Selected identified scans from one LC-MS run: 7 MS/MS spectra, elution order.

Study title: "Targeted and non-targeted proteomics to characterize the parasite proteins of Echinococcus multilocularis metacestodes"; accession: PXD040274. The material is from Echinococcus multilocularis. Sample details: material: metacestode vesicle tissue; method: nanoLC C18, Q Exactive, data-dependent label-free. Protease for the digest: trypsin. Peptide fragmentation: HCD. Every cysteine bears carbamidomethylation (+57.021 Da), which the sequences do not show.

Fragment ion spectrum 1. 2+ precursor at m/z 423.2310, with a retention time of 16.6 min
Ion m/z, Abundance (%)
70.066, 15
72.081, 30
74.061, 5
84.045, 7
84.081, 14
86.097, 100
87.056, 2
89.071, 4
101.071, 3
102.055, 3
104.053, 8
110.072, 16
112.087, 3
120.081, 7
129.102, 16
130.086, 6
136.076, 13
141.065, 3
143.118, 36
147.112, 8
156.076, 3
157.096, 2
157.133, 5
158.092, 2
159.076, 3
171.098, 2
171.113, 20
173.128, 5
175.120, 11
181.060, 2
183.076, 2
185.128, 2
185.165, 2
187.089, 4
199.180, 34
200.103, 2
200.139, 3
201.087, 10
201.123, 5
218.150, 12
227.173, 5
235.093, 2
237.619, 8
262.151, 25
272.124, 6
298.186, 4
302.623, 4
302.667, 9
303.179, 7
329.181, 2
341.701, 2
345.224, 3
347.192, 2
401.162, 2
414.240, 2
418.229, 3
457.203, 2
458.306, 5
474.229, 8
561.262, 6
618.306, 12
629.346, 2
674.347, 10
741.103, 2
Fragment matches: 175.120 is y1 +R, 262.151 is y2 +S, 474.229 is y4 +PD, 237.619 is y4^2, 561.262 is y5 +S, 674.347 is y6 +L, 171.113 is b2 +AV, 158.092 is y1-NH3, 457.203 is y4-NH3, 143.118 is a2, 173.128 is LS-CO internal, 201.123 is LS internal, 70.066 is immonium P, 72.081 is immonium V, 86.097 is immonium L/I, 112.087 is immonium R-NH3
Proposed peptides:
#1 AVLSPDSR at M+1 (prob. 98%)
Share of listed intensity explained: 51%; Cleavages seen: 5 of 7; From protein: Acyl-CoA dehydrogenase family member 9, mitochondrial (EmuJ_000315200, A0A068Y0C9)

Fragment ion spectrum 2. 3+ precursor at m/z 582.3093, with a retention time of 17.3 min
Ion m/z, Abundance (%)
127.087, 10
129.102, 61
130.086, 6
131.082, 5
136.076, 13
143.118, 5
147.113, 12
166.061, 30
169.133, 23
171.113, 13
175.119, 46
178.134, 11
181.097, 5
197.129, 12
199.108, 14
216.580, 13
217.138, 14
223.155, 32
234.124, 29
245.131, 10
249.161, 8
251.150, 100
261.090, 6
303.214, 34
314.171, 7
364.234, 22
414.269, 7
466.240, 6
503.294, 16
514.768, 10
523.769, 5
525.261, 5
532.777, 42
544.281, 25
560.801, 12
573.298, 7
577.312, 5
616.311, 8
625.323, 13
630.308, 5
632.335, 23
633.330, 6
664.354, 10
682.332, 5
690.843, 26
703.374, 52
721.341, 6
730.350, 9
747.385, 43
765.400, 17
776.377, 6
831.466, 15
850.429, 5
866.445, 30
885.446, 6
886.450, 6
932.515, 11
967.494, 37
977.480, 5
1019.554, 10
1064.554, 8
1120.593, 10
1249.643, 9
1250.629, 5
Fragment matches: 175.119 is y1 +R, 303.214 is y2 +K, 503.294 is y4 +AE, 632.335 is y5 +E, 703.374 is y6 +A, 831.466 is y7 +K, 932.515 is y8 +T, 1019.554 is y9 +S, 1120.593 is y10 +T, 560.801 is y10^2, 1249.643 is y11 +E, 625.323 is y11^2, 690.843 is y12^2 +M, 747.385 is y13^2 +L, 544.281 is y14^3 +H, 251.150 is b2 +LH, 364.234 is b3 +L, 616.311 is y11-H2O^2, 682.332 is y12-NH3^2, 223.155 is a2, 217.138 is LM-CO internal, 245.131 is LM internal, 261.090 is ME internal
Proposed peptides:
#1 LHLMETSTKAEAEKR at M+1 (prob. 99%)
Share of listed intensity explained: 51%; Cleavages seen: 13 of 14; From protein: Nonmuscle myosin II heavy chain (EmuJ_000250300, A0A087W258)

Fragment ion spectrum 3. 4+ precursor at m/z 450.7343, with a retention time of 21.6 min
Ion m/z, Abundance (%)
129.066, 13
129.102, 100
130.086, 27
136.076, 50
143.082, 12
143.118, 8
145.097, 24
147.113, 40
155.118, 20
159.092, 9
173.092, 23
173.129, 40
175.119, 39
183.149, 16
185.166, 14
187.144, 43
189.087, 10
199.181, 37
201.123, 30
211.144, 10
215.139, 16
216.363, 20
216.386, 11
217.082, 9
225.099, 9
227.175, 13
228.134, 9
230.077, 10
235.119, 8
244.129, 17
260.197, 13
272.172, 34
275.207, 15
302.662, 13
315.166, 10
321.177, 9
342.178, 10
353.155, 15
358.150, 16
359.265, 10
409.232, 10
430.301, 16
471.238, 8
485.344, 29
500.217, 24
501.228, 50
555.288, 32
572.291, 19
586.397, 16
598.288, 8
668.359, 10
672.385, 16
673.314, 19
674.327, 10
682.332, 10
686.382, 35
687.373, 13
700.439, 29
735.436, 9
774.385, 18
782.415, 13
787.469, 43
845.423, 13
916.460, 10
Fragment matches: 175.119 is y1 +R, 272.172 is y2 +P, 409.232 is y3 +H, 572.291 is y4 +Y, 774.385 is y6 +TT, 845.423 is y7 +A, 916.460 is y8 +A, 244.129 is b2 +KD, 501.228 is b5 +GEA, 598.288 is b6 +P, 315.166 is TAAA internal, 136.076 is immonium Y
Proposed peptides:
#1 KDGEAPITAAATTYHPR at M+1 (prob. 99%)
Share of listed intensity explained: 21%; Cleavages seen: 10 of 16; From protein: SH3 and multiple ankyrin repeat domains protein (EmuJ_001127100, A0A068YG58)

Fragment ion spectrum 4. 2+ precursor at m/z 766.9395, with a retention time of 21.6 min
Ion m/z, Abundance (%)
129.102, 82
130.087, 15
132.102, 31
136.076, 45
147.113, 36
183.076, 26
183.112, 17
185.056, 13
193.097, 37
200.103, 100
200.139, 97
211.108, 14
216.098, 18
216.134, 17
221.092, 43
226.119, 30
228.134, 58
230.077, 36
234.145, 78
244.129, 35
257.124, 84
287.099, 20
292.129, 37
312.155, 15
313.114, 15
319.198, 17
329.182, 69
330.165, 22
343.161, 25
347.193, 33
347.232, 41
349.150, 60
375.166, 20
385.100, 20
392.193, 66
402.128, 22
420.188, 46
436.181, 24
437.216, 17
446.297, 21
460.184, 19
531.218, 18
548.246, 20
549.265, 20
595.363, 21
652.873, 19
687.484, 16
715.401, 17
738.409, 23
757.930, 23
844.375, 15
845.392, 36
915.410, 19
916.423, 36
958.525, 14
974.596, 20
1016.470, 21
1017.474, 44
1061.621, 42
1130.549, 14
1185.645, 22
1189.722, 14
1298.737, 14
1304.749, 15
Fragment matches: 147.113 is y1 +K, 234.145 is y2 +S, 347.232 is y3 +I, 446.297 is y4 +V, 687.484 is y6 +KL, 974.596 is y9 +TAD, 1061.621 is y10 +S, 1189.722 is y11 +K, 595.363 is y11^2, 1304.749 is y12 +D, 652.873 is y12^2, 228.134 is b2 +NL, 343.161 is b3 +D, 845.392 is b8, 1185.645 is b11 +KLV, 1298.737 is b12 +I, 129.102 is y1-H2O, 130.087 is y1-NH3, 216.134 is y2-H2O, 211.108 is b2-NH3, 200.139 is a2, 757.930 is prec-NH3^2
Proposed peptides:
#1 NLDKSTADKLVISK at M+1 (prob. 99%)
Share of listed intensity explained: 36%; Cleavages seen: 9 of 13; From protein: threonine--tRNA ligase (EmuJ_000375800, A0A068Y0I8)

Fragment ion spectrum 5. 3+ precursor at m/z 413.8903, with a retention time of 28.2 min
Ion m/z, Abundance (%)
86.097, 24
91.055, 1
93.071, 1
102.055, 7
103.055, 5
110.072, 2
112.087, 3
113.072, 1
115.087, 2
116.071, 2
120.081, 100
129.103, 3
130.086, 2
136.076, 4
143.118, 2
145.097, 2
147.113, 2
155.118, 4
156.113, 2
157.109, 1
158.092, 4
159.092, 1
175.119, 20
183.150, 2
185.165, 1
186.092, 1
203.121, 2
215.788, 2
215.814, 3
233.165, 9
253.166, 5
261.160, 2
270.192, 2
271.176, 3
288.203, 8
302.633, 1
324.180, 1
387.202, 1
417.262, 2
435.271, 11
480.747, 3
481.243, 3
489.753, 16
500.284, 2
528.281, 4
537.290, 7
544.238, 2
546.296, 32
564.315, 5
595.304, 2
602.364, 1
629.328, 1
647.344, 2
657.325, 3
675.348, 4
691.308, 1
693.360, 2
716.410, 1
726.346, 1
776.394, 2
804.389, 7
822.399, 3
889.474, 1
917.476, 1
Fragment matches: 175.119 is y1 +R, 288.203 is y2 +L, 435.271 is y3 +F, 564.315 is y4 +E, 693.360 is y5 +E, 822.399 is y6 +E, 489.753 is y7^2 +R, 261.160 is b2 +FL, 417.262 is b3 +R, 675.348 is b5 +EE, 804.389 is b6 +E, 157.109 is y1-H2O, 158.092 is y1-NH3, 270.192 is y2-H2O, 271.176 is y2-NH3, 480.747 is y7-H2O^2, 481.243 is y7-NH3^2, 537.290 is y8-H2O^2, 233.165 is a2, 776.394 is a6, 528.281 is LREE internal, 544.238 is REEE internal, 86.097 is immonium L/I, 102.055 is immonium E, 112.087 is immonium R-NH3, 120.081 is immonium F
Proposed peptides:
#1 FLREEEFLR at M+1 (prob. 99%)
Share of listed intensity explained: 70%; Cleavages seen: 7 of 8; From protein: Expressed conserved protein (EmuJ_000470500, A0A068Y2Z9)

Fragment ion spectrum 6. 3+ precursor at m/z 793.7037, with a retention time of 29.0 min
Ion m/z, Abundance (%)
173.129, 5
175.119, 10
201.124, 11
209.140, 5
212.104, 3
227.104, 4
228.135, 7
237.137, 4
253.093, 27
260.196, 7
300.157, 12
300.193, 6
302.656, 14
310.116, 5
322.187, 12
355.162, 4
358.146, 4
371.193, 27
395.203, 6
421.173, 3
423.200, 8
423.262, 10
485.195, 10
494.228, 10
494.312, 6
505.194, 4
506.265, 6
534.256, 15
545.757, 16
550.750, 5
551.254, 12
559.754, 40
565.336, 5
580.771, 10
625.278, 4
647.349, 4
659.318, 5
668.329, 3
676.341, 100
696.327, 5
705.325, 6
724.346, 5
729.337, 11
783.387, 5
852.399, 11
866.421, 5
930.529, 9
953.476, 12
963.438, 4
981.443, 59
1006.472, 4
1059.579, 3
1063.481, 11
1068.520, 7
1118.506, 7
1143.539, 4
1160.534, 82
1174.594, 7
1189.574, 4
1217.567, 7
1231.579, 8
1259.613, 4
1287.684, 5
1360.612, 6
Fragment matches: 175.119 is y1 +R, 322.187 is y2 +F, 676.341 is y5 +PQE, 1006.472 is y9, 1063.481 is y10 +G, 1160.534 is y11 +P, 580.771 is y11^2, 1259.613 is y12 +V, 253.093 is b2 +HD, 310.116 is b3 +G, 423.200 is b4 +L, 212.104 is b4^2, 494.228 is b5 +A, 551.254 is b6 +G, 705.325 is b8 +PG, 852.399 is b9 +F, 981.443 is b10 +E, 1118.506 is b11 +H, 559.754 is b11^2, 1217.567 is b12 +V, 659.318 is y5-NH3, 963.438 is b10-H2O, 550.750 is b11-H2O^2, 395.203 is a4, 1189.574 is a12, 209.140 is HV-CO internal, 237.137 is HV internal, 355.162 is PQE internal, 485.195 is PGGSAD internal
Proposed peptides:
#1 HDGLAGPGFEHVPGGSADPQEFR at M+2 (prob. 99%)
Share of listed intensity explained: 64%; Cleavages seen: 15 of 22; From protein: Glycoside hydrolase subgroup catalytic core (EmuJ_000059500, A0A087VXG1)

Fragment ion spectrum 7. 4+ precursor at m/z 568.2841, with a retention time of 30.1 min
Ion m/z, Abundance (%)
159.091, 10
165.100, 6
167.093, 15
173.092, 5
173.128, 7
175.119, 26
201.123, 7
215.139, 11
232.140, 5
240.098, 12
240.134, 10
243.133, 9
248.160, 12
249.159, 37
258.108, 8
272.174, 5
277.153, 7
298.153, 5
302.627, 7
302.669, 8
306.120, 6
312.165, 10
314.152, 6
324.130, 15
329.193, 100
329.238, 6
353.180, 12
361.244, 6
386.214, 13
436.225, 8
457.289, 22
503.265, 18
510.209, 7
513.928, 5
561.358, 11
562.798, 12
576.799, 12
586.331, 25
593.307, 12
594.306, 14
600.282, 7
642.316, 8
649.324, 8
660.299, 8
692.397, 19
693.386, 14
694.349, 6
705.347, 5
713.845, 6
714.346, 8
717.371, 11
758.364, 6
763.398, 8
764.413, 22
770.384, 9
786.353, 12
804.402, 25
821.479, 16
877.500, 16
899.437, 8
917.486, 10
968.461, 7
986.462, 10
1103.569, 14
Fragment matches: 175.119 is y1 +R, 232.140 is y2 +G, 329.193 is y3 +P, 165.100 is y3^2, 660.299 is y6 +DTD, 503.265 is b9^2, 576.799 is b10^2 +F, 642.316 is b11^2 +M, 312.165 is y3-NH3, 240.098 is EAG-H2O internal, 258.108 is EAG internal
Proposed peptides:
#1 VRNQLHEAGFMVNIDTDPGR at M+1 (prob. 90%)
Share of listed intensity explained: 27%; Cleavages seen: 7 of 19; From protein: threonine--tRNA ligase (EmuJ_000375800, A0A068Y0I8)